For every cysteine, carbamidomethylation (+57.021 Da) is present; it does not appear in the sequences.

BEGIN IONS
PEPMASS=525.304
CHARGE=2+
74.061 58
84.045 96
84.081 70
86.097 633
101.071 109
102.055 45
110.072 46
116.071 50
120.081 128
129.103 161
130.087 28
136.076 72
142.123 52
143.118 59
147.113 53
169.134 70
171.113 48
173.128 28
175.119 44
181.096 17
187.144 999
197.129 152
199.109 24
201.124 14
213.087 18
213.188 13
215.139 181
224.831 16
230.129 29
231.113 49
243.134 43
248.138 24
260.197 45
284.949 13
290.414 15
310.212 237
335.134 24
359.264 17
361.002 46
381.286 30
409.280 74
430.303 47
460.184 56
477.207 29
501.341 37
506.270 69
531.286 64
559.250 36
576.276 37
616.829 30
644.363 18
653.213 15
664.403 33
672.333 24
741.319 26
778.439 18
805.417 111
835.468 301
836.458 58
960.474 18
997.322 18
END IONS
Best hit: TIGNYAAVLK
Confidence in the match: very strong, 99%
PTMs: none; Chemical formula: C48H80N12O14; Theoretical neutral mass: 1048.5917 Da; Neutral mass: 1048.593 Da; Stretches of unproven order: T1-I2
Identified fragments: 187.14 a2, 86.10 imm(L/I), 835.47 y8, 215.14 b2, 129.10 y1-H2O, 197.13 b2-H2O, 136.08 imm(Y), 84.08 imm(K-NH3), 143.12 int(IG-CO), 74.06 a1, 147.11 y1, 171.11 int(IG), 430.30 y4, 260.20 y2, 501.34 y5, 664.40 y6, 130.09 y1-NH3, 335.13 int(GNY), 778.44 y7, 359.26 y3

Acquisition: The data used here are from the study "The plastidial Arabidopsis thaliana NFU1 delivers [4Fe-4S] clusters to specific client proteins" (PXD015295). The sample was prepared from Arabidopsis thaliana. Recorded for this sample: material: seedlings; time: 14 days; extract: anti-GFP co-immunoprecipitate. Protease for the digest: trypsin. Data acquired on Q Exactive. The software merged each recognised isotope cluster into one peak at charge 1.